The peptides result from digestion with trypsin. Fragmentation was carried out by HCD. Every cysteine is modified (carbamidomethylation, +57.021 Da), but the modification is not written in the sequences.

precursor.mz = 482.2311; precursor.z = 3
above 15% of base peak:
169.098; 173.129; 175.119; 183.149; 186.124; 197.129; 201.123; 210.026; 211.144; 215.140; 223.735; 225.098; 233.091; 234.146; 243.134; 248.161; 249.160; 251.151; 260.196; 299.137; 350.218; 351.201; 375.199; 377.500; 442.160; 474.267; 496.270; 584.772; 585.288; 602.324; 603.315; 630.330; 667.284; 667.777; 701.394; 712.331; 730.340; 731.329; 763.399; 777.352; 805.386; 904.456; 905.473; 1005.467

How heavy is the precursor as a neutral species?
1443.671 Da, calculated as (m/z − 1.00728) × 3.

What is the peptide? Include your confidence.
IYYDIHNEYSK [0.98]

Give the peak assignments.
m/z 234.15: y2
m/z 249.16: a2
m/z 584.77: y9²⁺
m/z 777.35: y6
m/z 805.39: b6
m/z 1005.47: y8

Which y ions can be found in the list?
y2, y6, y8 and y9.

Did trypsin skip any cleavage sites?
Zero.

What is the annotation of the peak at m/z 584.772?
The ion y9²⁺ accounts for m/z 584.772: the last 9 residues (YDIHNEYSK), charge 2+.

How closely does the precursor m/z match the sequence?
Taking 482.2296 as the calculated m/z, the error equals +3.1 ppm.